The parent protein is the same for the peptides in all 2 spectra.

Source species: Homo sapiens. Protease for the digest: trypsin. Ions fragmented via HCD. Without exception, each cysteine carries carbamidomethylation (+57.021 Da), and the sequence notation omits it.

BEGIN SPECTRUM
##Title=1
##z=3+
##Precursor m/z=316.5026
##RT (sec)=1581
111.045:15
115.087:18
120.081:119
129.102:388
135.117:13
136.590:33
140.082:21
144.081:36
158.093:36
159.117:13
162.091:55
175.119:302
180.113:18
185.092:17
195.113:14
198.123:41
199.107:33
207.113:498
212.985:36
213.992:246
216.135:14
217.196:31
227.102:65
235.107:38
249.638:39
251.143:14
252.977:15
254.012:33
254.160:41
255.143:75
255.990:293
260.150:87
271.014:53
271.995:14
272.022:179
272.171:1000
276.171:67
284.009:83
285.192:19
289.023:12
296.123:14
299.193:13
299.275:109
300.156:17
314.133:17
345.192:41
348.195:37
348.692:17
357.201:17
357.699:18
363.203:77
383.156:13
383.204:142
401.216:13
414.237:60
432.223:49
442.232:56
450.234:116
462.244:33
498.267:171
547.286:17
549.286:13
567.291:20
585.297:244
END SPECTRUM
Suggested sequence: SFKSPEPR
Probability correct: 99%
Close rivals: -
Fragment matches: y2+ (272.171); a2+ (207.113); y1+ (175.119); y5+ (585.297); y4+ (498.267); y3-H2O+ (383.204); imm(F) (120.081); b4+ (450.234); b3+ (363.203); y2-NH3+ (255.143); internal-FK (276.171); internal-PE (227.102); internal-KSPE (442.232); b4-H2O+ (432.223); internal-KS-H2O (198.123); b3-H2O+ (345.192); y2-H2O+ (254.160); y4++ (249.638); b2+ (235.107); y6-H2O++ (348.195); y1-NH3+ (158.093); y2++ (136.590); internal-PE-CO (199.107); y5-H2O+ (567.291); y6++ (357.201); y6-NH3++ (348.692); b5+ (547.286); internal-SPE (314.133); internal-SP (185.092); internal-KS (216.135); internal-SPE-H2O (296.123); y3+ (401.216)

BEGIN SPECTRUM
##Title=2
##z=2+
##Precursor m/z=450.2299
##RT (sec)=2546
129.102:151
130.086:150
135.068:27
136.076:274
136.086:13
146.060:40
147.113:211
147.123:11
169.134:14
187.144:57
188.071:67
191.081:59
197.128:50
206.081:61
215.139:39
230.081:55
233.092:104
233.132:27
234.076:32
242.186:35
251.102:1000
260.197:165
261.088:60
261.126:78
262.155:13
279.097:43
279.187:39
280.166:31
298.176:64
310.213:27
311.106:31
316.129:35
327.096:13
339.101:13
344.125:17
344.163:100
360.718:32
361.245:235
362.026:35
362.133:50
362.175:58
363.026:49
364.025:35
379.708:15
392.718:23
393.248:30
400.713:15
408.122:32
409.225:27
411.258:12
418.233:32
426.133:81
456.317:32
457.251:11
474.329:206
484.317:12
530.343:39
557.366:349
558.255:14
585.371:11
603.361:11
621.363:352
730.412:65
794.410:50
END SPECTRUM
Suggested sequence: DYM[Oxidation]ITLK
Probability correct: 99%
Close rivals: -
Fragment matches: a2+ (251.102); y5+ (621.363); y5-CH4SO+ (557.366); imm(Y) (136.076); y3+ (361.245); y1+ (147.113); y4+ (474.329); y2+ (260.197); y1-H2O+ (129.102); y1-NH3+ (130.086); internal-M[Oxidation]IT-H2O (344.163); b3+ (426.133); internal-M[Oxidation]I (261.126); b2-H2O+ (261.088); internal-M[Oxidation]IT (362.175); internal-IT-CO (187.144); internal-IT-H2O (197.128); b3-CH4SO+ (362.133); b2+ (279.097); internal-IT (215.139); y2-H2O+ (242.186); b3-H2O+ (408.122); y4-H2O+ (456.317); precursor-CH4SO++ (418.233); y6-CH4SO++ (360.718); internal-YM[Oxidation] (311.106); internal-M[Oxidation]I-CO (233.132); y6++ (392.718)

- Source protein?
  Kit ligand (KITLG, P21583).

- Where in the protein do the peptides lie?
  DYMITLK (50-56), SFKSPEPR (126-133).

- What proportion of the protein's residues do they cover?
  15 of the 273 residues, or 5%.